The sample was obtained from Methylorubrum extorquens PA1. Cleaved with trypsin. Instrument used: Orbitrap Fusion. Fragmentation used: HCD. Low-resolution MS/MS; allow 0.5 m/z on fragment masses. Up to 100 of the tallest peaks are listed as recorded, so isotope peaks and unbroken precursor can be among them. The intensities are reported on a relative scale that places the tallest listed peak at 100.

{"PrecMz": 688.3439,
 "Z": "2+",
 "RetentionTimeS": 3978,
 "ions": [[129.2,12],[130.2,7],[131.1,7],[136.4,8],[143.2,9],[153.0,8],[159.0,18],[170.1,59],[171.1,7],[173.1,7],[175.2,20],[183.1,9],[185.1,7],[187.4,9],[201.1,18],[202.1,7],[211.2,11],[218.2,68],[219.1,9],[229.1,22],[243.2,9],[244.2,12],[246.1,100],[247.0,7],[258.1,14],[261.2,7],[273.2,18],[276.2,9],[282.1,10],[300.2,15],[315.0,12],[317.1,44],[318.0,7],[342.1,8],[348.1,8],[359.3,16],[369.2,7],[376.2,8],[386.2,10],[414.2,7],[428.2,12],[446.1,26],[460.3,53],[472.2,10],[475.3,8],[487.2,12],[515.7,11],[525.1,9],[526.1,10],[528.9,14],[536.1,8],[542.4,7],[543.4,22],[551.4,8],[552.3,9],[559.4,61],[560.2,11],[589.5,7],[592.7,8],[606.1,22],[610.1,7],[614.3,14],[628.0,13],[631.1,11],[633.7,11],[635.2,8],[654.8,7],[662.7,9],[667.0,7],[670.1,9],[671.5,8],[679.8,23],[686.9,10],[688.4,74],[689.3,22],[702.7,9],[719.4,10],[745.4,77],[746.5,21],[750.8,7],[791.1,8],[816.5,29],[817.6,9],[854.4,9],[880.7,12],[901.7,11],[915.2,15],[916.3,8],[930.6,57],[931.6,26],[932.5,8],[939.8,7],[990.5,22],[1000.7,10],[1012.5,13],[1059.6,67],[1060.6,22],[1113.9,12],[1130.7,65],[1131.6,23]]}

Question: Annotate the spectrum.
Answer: 175.2 [y1], 359.3 [y3], 460.3 [y4], 559.4 [y5], 745.4 [y6], 816.5 [y7], 930.6 [y8], 1059.6 [y9], 1130.7 [y10], 317.1 [b3], 446.1 [b4], 542.4 [y5-NH3], 300.2 [b3-NH3], 428.2 [b4-H2O], 614.3 [b6-NH3], 218.2 [a2], 229.1 [b2-NH3 or y2-NH3], 246.1 [b2 or y2], 159.0 [imm(W)], 746.5 [y6 isotope], 817.6 [y7 isotope], 931.6 [y8 isotope], 1060.6 [y9 isotope], 1131.6 [y10 isotope]

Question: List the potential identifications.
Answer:
1. NMAENAWVTLAR [0.99]

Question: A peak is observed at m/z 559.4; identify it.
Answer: Identity of m/z 559.4: y5 - the last 5 residues (VTLAR), charge 1+.

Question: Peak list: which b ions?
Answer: b3 and b4.

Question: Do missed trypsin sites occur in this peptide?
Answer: None present.